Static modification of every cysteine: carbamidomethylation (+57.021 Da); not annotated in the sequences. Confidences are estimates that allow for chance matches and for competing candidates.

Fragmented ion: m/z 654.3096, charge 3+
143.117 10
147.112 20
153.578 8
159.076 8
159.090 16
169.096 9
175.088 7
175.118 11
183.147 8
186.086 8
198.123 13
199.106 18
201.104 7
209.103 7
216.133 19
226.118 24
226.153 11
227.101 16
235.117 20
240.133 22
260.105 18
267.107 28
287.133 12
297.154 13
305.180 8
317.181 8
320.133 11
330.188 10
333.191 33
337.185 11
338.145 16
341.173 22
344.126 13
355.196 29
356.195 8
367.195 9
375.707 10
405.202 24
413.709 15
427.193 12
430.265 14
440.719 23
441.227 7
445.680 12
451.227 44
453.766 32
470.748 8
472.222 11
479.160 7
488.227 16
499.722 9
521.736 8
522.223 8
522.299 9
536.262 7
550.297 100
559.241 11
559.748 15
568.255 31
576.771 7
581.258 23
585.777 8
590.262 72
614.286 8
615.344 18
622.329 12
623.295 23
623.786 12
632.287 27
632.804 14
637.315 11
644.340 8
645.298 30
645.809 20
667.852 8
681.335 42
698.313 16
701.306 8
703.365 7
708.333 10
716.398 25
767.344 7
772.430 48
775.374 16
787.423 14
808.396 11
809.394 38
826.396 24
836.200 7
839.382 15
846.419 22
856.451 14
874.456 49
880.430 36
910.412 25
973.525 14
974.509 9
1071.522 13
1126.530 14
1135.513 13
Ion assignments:
ion	m/z
y1	147.112
y2	333.191
y5	708.333
y6	839.382
y7	910.412
y9	1135.513
b2	226.153
b3	355.196
b6++	356.195
b7++	413.709
y5-CH4SO	644.340
y6-CH4SO	775.374
y7-CH4SO	846.419
y9-CH4SO	1071.522
y9-NH3++	559.748
b3-H2O	337.185
b3-H2O++	169.096
b7-H2O	808.396
b7-NH3	809.394
b7-NH3++	405.202
imm. W	159.090
Candidate peptides:
- KPEKPMDPQAMM[+15.9949]EVWK - probable
Mods: oxidation on M12
Molecular formula: C86H137N21O25S3
Share of listed intensity explained: 21%
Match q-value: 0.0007
Source protein: DUF1579 domain-containing protein (NITMOv2_0449, A0A0K2G7H0)
Order not fixed by the main ion series: K1-P2, K4-M6, P8-Q9, M12-V14

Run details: The sample comes from Nitrospira moscoviensis. Conditions of this sample: run type: fraction series; strain: M-1; genome: NZ_CP011801.1; material: cells; medium: NOB mineral salts medium with nitrite; setting: membrane bioreactor, steady state; extract: soluble protein fraction, high pH reversed-phase fractionated; fraction: high pH fraction 6. The protein sample was treated with trypsin for digestion. MS used: Q Exactive.